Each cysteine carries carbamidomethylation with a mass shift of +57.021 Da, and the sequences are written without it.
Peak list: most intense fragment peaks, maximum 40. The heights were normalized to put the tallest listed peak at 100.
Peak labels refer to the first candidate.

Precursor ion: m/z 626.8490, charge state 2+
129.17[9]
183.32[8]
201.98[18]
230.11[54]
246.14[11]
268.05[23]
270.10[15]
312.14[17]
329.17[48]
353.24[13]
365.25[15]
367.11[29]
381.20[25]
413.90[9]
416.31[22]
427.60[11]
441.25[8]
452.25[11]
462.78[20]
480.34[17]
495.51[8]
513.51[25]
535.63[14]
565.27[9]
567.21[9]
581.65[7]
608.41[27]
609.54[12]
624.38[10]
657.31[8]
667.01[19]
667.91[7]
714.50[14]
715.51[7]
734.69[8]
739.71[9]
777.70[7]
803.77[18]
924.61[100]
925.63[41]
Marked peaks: y6 (714.50), y8 +PI (924.61), y8++ (462.78), b2 +ND (230.11), b3 +V (329.17), b3-NH3 (312.14), a2 (201.98), y6 13C (715.51), y8 13C (925.63)
Ranked matches:
1) NDVPITPELVR (90%)
PTMs: none; Elemental formula: C55H93N15O18; Theoretical neutral mass: 1251.6823 Da; Error: +0.9 ppm; Share of listed intensity explained: 43%; Cleavages seen: 3 of 10; From protein: Phosphoribosylformylglycinamidine synthase subunit PurL (purL, A0AAX3WEU2); Position in protein: 4-14; Order not fixed by the main ion series: N1-D2, P4-I5, T6-R11

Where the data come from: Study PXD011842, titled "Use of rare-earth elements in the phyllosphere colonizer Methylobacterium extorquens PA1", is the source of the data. organism=Methylorubrum extorquens PA1. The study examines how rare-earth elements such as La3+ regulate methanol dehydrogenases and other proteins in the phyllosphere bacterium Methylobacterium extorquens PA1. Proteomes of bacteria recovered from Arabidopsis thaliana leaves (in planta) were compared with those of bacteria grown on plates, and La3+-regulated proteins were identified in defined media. Sample details: strain: PA1; material: bacterial cells. Protease used: trypsin. Instrument and fragmentation method: Orbitrap Fusion, HCD. MS2 resolution: low (0.5 m/z tolerance).